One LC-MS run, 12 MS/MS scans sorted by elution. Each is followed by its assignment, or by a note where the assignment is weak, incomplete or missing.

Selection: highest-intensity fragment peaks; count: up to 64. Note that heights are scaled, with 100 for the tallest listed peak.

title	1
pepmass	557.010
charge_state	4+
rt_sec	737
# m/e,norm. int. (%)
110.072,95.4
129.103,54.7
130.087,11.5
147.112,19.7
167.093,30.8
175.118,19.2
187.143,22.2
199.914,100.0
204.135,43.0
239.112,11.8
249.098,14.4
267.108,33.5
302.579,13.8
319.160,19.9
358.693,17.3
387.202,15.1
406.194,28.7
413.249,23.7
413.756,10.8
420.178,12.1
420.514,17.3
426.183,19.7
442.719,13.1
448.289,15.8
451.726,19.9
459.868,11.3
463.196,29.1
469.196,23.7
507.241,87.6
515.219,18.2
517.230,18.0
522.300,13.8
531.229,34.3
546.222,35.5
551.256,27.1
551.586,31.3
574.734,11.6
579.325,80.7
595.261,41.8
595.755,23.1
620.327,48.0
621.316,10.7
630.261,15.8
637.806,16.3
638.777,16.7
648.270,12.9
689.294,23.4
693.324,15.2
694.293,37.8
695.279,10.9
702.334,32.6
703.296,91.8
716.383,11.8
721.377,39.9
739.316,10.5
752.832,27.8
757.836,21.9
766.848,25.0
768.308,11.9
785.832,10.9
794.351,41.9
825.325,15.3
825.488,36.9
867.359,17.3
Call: RNEDNTHH(cam)QSEVTLTSDGK
Assignment confidence: 50%
Other possibilities: RNEDNTH(cam)HQSEVTLTSDGK, 20%
Localization is not certain.
Peak identities, taking the likeliest candidate: 110.072 is immonium H | 129.103 is y1-H2O | 130.087 is y1-NH3 | 147.112 is y1 | 204.135 is y2 | 239.112 is int TH | 319.160 is y3 | 406.194 is y4 | 426.183 is b10+++ | 469.196 is b11+++ | 507.241 is y5 | 515.219 is b4 | 531.229 is b8++ | 595.261 is b9++ | 620.327 is y6 | 630.261 is b10-NH3++ | 638.777 is b10++ | 694.293 is b11-H2O++ | 703.296 is b11++ | 721.377 is y7 | 752.832 is b12++ | 794.351 is b13-H2O++ | 867.359 is b7

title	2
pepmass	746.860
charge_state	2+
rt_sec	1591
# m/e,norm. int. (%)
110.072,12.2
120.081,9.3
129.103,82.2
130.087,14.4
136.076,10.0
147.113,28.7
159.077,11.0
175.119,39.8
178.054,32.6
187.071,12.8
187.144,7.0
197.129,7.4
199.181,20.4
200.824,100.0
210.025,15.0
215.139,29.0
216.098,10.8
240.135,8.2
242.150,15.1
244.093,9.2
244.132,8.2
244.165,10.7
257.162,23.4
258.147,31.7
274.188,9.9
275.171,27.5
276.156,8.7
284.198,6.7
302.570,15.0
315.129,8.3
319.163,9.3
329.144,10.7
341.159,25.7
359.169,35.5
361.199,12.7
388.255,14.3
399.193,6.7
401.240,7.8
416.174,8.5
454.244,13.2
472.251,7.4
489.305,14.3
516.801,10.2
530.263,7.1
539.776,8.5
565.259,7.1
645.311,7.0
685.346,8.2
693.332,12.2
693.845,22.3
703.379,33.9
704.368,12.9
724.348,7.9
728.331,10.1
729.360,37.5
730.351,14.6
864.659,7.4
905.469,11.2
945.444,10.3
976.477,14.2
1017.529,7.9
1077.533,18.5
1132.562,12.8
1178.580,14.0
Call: DAQTTAE(cam)EVDKTK
Assignment confidence: 15%
Other possibilities: DAQTTAEE(cam)VDKTK, 10%; DAQTTAEEVD(cam)KTK, 10%
Localization is not certain.
Peak identities, taking the likeliest candidate: 129.103 is y1-H2O | 130.087 is y1-NH3 | 147.113 is y1 | 159.077 is a2 | 187.071 is b2 | 315.129 is b3 | 416.174 is b4 | 530.263 is y9-H2O++ | 645.311 is y11-NH3++ | 905.469 is y7 | 976.477 is y8 | 1077.533 is y9 | 1178.580 is y10

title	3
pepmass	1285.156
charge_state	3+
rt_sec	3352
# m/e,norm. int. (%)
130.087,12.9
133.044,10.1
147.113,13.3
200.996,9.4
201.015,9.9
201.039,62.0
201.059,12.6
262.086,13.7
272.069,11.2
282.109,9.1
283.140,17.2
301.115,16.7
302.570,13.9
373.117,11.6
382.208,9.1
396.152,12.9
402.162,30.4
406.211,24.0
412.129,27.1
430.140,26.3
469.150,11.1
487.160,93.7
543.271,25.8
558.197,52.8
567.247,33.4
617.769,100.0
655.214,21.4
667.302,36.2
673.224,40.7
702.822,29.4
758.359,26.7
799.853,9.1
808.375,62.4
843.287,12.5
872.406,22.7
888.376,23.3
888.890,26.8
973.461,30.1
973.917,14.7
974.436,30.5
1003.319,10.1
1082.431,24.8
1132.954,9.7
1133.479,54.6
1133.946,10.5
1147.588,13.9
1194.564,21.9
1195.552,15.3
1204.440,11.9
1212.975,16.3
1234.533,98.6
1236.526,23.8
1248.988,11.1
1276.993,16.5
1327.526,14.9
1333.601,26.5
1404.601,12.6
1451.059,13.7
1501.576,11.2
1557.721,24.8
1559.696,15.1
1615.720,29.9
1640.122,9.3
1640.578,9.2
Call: QC(cam)TGGADC(cam)TSC(cam)TGAC(cam)TGC(cam)GNC(cam)PNAVTC(cam)TNSQHC(cam)VK with an M+2 precursor
Assignment confidence: 95%
Matched intensity: 69%
Peak identities: 130.087 is y1-NH3 | 133.044 is immonium C(cam) | 147.113 is y1 | 262.086 is int C(cam)T | 272.069 is b2-NH3 | 283.140 is int PNA | 301.115 is int GGAD | 373.117 is b3-NH3 | 382.208 is int PNAV | 406.211 is y3 | 430.140 is b4-NH3 | 487.160 is b5-NH3 | 543.271 is y4 | 558.197 is b6-NH3 | 567.247 is y9++ | 617.769 is y10++ | 667.302 is y11++ | 673.224 is b7-NH3 | 702.822 is y12++ | 758.359 is y6 | 799.853 is y14-NH3++ | 808.375 is y14++ | 872.406 is y7 | 888.376 is y15++ | 973.461 is y8 | 973.917 is y17++ | 1082.431 is y19++ | 1132.954 is y20++ | 1133.479 is y9 | 1212.975 is y21++ | 1234.533 is y10 | 1276.993 is y23++ | 1327.526 is y24++ | 1333.601 is y11 | 1451.059 is y26++ | 1501.576 is y27++ | 1615.720 is y14

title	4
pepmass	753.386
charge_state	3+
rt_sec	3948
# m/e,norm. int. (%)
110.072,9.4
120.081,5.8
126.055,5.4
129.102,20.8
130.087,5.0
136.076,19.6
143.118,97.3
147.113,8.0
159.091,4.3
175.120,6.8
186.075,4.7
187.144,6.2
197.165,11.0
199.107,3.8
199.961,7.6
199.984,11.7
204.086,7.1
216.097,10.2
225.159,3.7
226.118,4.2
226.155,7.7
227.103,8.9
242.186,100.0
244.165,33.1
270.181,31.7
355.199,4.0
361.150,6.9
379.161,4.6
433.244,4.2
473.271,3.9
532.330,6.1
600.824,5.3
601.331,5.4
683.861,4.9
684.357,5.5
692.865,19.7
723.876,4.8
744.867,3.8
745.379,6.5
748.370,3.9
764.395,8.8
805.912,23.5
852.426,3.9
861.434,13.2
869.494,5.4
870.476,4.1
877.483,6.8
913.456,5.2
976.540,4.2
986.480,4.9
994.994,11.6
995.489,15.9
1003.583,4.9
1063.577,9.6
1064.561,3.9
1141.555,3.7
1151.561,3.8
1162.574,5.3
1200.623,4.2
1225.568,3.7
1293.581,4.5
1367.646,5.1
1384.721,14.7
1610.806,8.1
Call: (cam)-LVYSQPEPSHSVIYQTQPK
Assignment confidence: 70%
Peak identities: 110.072 is immonium H | 129.102 is y1-H2O | 130.087 is y1-NH3 | 136.076 is immonium Y | 143.118 is a1 | 147.113 is y1 | 199.107 is int PE-CO | 216.097 is int SQ | 226.118 is int QP | 226.155 is y2-H2O | 227.103 is int PE | 242.186 is a2 | 244.165 is y2 | 270.181 is b2 | 355.199 is y3-NH3 | 361.150 is int YSQ-H2O | 379.161 is int YSQ | 433.244 is b3 | 473.271 is y4 | 600.824 is y10++ | 601.331 is y5 | 683.861 is y12-H2O++ | 684.357 is y12-NH3++ | 692.865 is y12++ | 745.379 is b6 | 764.395 is y6 | 805.912 is y14++ | 861.434 is y15-NH3++ | 877.483 is y7 | 913.456 is y16++ | 976.540 is y8 | 986.480 is y17-NH3++ | 994.994 is y17++ | 995.489 is y17++ iso1 | 1063.577 is y9 | 1384.721 is y12 | 1610.806 is y14

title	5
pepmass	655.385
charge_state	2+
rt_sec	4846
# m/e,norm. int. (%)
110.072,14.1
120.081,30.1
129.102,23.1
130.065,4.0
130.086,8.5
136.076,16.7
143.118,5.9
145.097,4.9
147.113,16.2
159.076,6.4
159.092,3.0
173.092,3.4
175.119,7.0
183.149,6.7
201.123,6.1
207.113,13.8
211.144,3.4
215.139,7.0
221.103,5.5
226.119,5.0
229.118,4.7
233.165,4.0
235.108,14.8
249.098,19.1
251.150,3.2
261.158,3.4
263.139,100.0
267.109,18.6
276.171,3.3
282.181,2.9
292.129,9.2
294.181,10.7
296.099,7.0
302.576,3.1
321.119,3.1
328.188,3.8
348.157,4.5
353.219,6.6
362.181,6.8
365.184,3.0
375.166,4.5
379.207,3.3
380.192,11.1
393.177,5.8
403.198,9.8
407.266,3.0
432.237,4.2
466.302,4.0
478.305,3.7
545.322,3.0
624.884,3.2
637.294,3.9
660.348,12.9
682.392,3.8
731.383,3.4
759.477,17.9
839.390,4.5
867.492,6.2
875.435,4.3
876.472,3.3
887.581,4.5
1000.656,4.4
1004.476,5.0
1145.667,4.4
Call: EHLK(carb)PAIALFK
Assignment confidence: 40%
Other possibilities: (carb)-EHLKPAIALFK, 5%
Localization is not certain.
Peak identities, taking the likeliest candidate: 110.072 is immonium H | 120.081 is immonium F | 129.102 is y1-H2O | 130.086 is y1-NH3 | 147.113 is y1 | 249.098 is b2-H2O | 267.109 is b2 | 276.171 is y2-H2O | 282.181 is int PAI | 294.181 is y2 | 353.219 is int PAIA | 362.181 is b3-H2O | 380.192 is b3 | 407.266 is y3 | 466.302 is int PAIAL | 478.305 is y4 | 759.477 is y7

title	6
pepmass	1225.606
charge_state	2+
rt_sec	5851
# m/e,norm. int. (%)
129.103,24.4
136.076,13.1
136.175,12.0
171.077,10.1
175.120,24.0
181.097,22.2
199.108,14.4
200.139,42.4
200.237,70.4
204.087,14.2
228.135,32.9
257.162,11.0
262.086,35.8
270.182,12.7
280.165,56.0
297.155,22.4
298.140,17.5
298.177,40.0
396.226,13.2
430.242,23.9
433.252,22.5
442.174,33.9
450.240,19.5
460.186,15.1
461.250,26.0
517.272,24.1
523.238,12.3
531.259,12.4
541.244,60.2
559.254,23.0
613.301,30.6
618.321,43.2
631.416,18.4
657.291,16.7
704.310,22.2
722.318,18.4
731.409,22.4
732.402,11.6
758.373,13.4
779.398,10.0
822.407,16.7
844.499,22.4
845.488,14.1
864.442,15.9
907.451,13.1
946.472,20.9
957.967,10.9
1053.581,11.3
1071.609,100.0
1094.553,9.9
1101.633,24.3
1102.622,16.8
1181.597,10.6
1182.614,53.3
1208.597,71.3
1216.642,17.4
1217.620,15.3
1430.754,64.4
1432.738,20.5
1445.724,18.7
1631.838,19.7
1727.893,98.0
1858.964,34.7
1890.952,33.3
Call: C(cam)TPTVYPAEPFDPVEDAATLKK with an M+1 precursor
Assignment confidence: 90%
Matched intensity: 43%; Protein: DNA-directed RNA polymerase subunit (GEV33_012226, A0A8J6L3N3)
Peak identities: 129.103 is y1-H2O | 136.076 is immonium Y | 262.086 is b2 | 280.165 is int PTV-H2O | 298.140 is int PAE | 298.177 is int PTV | 442.174 is b4-H2O | 460.186 is b4 | 531.259 is a5 | 541.244 is b5-H2O | 559.254 is b5 | 631.416 is y6 | 657.291 is int PAEPFD | 704.310 is b6-H2O | 722.318 is b6 | 864.442 is y16++ | 1053.581 is y10-H2O | 1071.609 is y10 | 1094.553 is y20++ | 1430.754 is y13 | 1727.893 is y16 | 1890.952 is y17

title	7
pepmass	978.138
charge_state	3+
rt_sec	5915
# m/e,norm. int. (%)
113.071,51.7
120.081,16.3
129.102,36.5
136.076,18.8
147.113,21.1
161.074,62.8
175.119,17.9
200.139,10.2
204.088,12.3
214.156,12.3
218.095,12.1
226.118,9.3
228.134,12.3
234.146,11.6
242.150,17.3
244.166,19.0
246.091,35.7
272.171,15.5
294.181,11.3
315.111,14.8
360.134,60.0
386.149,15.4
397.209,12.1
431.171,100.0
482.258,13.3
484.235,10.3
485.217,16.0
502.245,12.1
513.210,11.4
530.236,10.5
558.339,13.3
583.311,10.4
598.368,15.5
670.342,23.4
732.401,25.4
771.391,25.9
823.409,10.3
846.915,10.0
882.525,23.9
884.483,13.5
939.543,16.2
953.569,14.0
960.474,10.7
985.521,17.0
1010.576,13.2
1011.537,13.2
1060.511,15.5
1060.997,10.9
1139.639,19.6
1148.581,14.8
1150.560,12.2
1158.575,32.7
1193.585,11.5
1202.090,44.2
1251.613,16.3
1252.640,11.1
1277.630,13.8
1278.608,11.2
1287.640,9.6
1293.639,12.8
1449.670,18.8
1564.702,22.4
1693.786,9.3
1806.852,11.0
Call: (cam)-MGNAVSPVAELNKDGDEYTLTSTSTFK
Assignment confidence: 70%
Peak identities: 120.081 is immonium F | 129.102 is y1-H2O | 136.076 is immonium Y | 147.113 is y1 | 161.074 is a1 | 200.139 is int LN-CO | 218.095 is a2 | 228.134 is int LN | 246.091 is b2 | 294.181 is y2 | 360.134 is b3 | 397.209 is int PVAE | 431.171 is b4 | 482.258 is y4 | 502.245 is a5 | 513.210 is b5-NH3 | 530.236 is b5 | 583.311 is y5 | 670.342 is y6 | 771.391 is y7 | 846.915 is y15++ | 884.483 is y8 | 960.474 is y17++ | 985.521 is y9 | 1060.511 is y19++ | 1148.581 is y10 | 1158.575 is y21++ | 1193.585 is y22-NH3++ | 1202.090 is y22++ | 1251.613 is y23++ | 1277.630 is y11 | 1278.608 is y24-NH3++ | 1449.670 is y13 | 1564.702 is y14 | 1806.852 is y16

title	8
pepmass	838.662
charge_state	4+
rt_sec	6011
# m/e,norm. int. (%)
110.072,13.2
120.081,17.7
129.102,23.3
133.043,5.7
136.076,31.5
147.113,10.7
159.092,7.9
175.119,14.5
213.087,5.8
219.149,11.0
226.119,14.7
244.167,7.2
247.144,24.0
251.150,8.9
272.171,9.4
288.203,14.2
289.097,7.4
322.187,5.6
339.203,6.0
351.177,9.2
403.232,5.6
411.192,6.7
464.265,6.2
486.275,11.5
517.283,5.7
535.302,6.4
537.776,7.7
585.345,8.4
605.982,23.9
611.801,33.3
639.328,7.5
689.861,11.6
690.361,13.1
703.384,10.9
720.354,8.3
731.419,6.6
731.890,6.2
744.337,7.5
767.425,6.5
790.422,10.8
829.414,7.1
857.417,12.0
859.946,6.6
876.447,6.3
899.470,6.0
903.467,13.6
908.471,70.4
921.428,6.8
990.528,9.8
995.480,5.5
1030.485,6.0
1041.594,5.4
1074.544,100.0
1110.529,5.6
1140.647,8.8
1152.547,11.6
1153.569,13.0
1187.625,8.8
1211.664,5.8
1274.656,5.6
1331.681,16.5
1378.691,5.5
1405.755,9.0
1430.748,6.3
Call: VEHGGTYIC(cam)QAVGYPPDTPGAQVSVHLQVDR with an M+1 precursor
Assignment confidence: 90%
Matched intensity: 29%; Protein: Basement membrane-specific heparan sulfate proteoglycan core protein (GEV33_012193, A0A8J6HA11)
Peak identities: 110.072 is immonium H | 133.043 is immonium C(cam) | 136.076 is immonium Y | 175.119 is y1 | 226.119 is int PGA | 605.982 is y17+++ | 703.384 is y13++ | 744.337 is b7 | 767.425 is y6 | 857.417 is b8 | 859.946 is y16++ | 899.470 is y17-H2O++ | 908.471 is y17++ | 1405.755 is y13

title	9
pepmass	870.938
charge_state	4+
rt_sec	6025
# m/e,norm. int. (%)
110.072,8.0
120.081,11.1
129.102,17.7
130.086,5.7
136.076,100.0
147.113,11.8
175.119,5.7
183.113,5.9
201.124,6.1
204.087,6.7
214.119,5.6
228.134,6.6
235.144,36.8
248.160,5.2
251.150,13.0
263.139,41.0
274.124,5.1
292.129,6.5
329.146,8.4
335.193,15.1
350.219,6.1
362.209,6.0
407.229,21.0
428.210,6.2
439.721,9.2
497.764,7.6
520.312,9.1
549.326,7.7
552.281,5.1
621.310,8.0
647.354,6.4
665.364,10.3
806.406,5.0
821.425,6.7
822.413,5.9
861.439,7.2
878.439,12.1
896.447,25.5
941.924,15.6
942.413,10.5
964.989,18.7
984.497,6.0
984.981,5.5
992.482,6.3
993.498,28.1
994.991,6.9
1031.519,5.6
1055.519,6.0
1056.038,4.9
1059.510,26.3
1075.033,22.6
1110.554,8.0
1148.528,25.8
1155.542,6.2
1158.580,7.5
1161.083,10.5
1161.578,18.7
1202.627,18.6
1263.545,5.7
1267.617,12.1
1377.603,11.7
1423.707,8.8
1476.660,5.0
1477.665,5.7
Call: IHVDSISSGYVTAYGPGLTHGVSGEPSNFTISTK with an M+2 precursor
Assignment confidence: 99%
Matched intensity: 72%; Protein: Calponin-homology (CH) domain-containing protein (GEV33_006062, A0A8J6HDC3)
Peak identities: 110.072 is immonium H | 120.081 is immonium F | 129.102 is y1-H2O | 130.086 is y1-NH3 | 136.076 is immonium Y | 147.113 is y1 | 183.113 is int SI-H2O | 201.124 is int SI | 235.144 is int YV-CO | 248.160 is y2 | 251.150 is b2 | 263.139 is int YV | 292.129 is int AYG | 335.193 is y3 | 350.219 is b3 | 362.209 is int FTI | 439.721 is b9-H2O++ | 497.764 is y9++ | 549.326 is y5 | 552.281 is b5 | 621.310 is b12-H2O++ | 647.354 is b6-H2O | 665.364 is b6 | 822.413 is y16-H2O++ | 878.439 is b9-H2O | 896.447 is b9 | 964.989 is y19++ | 984.497 is y20-H2O++ | 984.981 is y20-NH3++ | 993.498 is y20++ | 1031.519 is a10 | 1059.510 is b10 | 1075.033 is y21++ | 1110.554 is y22++ | 1158.580 is b11 | 1161.083 is y23++ | 1161.578 is y23++ iso1 | 1267.617 is y12 | 1423.707 is y14

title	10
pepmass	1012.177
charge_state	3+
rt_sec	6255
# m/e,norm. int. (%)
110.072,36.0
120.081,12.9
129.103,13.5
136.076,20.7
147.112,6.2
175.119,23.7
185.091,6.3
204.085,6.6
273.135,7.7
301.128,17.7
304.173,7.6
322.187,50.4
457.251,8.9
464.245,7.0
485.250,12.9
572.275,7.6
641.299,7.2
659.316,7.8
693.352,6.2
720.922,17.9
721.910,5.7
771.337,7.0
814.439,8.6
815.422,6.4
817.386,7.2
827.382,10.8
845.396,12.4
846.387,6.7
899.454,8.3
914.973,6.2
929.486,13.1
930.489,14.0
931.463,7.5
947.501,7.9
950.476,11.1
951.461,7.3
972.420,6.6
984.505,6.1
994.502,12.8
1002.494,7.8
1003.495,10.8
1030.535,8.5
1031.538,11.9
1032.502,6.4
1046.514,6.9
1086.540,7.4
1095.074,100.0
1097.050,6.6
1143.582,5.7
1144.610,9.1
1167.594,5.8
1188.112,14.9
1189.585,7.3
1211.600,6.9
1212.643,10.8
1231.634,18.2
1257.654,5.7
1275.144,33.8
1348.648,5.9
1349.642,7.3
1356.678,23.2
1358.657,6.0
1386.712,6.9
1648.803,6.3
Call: LAHYSSWPYTSQGDVFSPRPELNIIR with an M+1 precursor
Assignment confidence: 90%
Matched intensity: 56%
Peak identities: 110.072 is immonium H | 120.081 is immonium F | 136.076 is immonium Y | 175.119 is y1 | 185.091 is int SP | 273.135 is int HY-CO | 301.128 is int HY | 322.187 is b3 | 485.250 is b4 | 641.299 is b6-H2O | 659.316 is b6 | 720.922 is y12++ | 827.382 is b7-H2O | 845.396 is b7 | 950.476 is y24+++ | 1095.074 is y19++ | 1188.112 is y20++ | 1231.634 is y21++ | 1275.144 is y22++ | 1356.678 is y23++

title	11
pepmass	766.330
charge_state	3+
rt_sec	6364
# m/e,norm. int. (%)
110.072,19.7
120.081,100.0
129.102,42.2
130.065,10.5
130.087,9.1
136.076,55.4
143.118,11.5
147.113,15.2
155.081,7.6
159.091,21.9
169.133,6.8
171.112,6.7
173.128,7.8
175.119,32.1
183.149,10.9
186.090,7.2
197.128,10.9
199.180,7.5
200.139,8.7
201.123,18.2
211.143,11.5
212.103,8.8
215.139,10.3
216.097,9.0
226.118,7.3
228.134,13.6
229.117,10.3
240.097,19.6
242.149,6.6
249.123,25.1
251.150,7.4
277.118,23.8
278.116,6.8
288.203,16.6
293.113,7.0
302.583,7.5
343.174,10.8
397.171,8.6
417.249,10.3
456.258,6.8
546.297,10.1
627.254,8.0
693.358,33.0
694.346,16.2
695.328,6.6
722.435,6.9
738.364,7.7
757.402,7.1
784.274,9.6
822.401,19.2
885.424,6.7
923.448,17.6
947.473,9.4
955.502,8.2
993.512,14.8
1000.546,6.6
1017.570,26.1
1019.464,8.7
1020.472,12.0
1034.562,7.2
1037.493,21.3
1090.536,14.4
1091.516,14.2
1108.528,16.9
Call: FENDYDFEQANTEFEELR with an M+1 precursor
Assignment confidence: 99%
Matched intensity: 43%; Protein: Lsm14-like N-terminal domain-containing protein (GEV33_009225, A0A8J6HG69)
Peak identities: 120.081 is immonium F | 136.076 is immonium Y | 175.119 is y1 | 186.090 is int AN | 216.097 is int NT | 249.123 is a2 | 277.118 is b2 | 288.203 is y2 | 417.249 is y3 | 693.358 is y5 | 784.274 is b6 | 822.401 is y6 | 923.448 is y7 | 1020.472 is y8-NH3 | 1037.493 is y8 | 1108.528 is y9

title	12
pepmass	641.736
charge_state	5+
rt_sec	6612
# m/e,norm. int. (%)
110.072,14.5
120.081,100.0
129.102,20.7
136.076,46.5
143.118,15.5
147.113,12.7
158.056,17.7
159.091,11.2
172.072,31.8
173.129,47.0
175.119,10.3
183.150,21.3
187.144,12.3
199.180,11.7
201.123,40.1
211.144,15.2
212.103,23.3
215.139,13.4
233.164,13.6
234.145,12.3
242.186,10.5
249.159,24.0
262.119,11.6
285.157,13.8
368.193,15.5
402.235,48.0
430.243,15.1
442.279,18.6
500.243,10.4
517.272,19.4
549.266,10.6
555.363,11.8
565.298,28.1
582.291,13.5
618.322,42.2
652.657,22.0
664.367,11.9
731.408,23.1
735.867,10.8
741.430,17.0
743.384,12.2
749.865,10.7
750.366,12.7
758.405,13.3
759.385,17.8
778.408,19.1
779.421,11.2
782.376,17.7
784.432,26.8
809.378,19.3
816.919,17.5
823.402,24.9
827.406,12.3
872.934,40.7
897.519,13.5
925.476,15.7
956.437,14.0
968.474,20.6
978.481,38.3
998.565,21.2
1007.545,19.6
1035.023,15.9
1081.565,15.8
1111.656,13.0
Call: IDGHIVHMNSISGHFVPNIPLFNVYPASK with an M+1 precursor
Assignment confidence: 90%
Matched intensity: 49%; Protein: Uncharacterized protein (GEV33_007697, A0A8J6LAU3)
Peak identities: 110.072 is immonium H | 120.081 is immonium F | 129.102 is y1-H2O | 136.076 is immonium Y | 147.113 is y1 | 183.150 is int IP-CO | 201.123 is a2 | 211.144 is int IP | 212.103 is b4++ | 234.145 is y2 | 262.119 is int FN | 402.235 is y4 | 500.243 is b14+++ | 549.266 is b15+++ | 565.298 is y5 | 582.291 is b16+++ | 652.657 is b18+++ | 664.367 is y6 | 749.865 is b14++ | 750.366 is b14++ iso1 | 778.408 is y7 | 823.402 is b15++ | 872.934 is b16++ | 925.476 is y8 | 978.481 is b18++ | 1035.023 is b19++

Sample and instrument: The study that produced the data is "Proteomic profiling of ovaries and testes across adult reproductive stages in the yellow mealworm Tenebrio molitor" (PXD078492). Organism: Tenebrio molitor. Sample conditions: material: ovary; time: 1 days post-eclosion. Proteins were digested with trypsin. Instrument: Q Exactive HF, HCD.